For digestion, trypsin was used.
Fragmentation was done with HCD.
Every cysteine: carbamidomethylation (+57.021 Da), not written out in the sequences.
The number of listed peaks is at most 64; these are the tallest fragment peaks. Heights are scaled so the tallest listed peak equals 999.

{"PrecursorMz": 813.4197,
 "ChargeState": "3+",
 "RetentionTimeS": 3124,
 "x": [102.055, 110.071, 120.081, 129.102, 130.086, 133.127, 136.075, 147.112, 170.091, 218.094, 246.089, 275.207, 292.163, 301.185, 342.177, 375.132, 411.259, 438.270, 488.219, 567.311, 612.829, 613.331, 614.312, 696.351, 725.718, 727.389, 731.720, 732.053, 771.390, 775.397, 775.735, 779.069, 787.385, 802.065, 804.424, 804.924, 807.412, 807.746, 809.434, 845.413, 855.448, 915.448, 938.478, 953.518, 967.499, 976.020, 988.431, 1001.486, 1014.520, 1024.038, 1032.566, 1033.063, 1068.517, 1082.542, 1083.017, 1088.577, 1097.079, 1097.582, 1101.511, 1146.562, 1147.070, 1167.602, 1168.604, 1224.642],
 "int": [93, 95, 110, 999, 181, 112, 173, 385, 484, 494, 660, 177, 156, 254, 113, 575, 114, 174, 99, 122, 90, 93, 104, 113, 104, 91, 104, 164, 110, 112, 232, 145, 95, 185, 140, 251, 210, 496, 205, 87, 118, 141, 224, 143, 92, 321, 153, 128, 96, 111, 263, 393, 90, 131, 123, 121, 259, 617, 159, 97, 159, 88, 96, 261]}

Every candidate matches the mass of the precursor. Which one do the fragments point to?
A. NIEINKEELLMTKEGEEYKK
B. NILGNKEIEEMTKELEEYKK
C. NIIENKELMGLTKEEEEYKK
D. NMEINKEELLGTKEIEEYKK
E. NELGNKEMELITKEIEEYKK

Choice D, NMEINKEELLGTKEIEEYKK.

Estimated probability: 0.99
Matched peaks:
ion	m/z
y1+	147.11
y2+	275.21
y3+	438.27
y4+	567.31
y5+	696.35
y6+	809.43
y7+	938.48
y10+	1224.64
y10++	612.83
y16++	976.02
y17++	1032.57
y18++	1097.08
y18+++	731.72
b2+	246.09
b3+	375.13
b4+	488.22
b8+	988.43
b9+	1101.51
b19++	1146.56
y1-H2O+	129.10
y1-NH3+	130.09
y16-NH3++	967.50
y17-NH3++	1024.04
y18-NH3++	1088.58
a2+	218.09
p-H2O+++	807.41
p-NH3+++	807.75
int(YK)	292.16
imm(E)	102.06
imm(Y)	136.08
y10++ iso1	613.33
y18+++ iso1	732.05
y17++ iso1	1033.06
y18++ iso1	1097.58
b19++ iso1	1147.07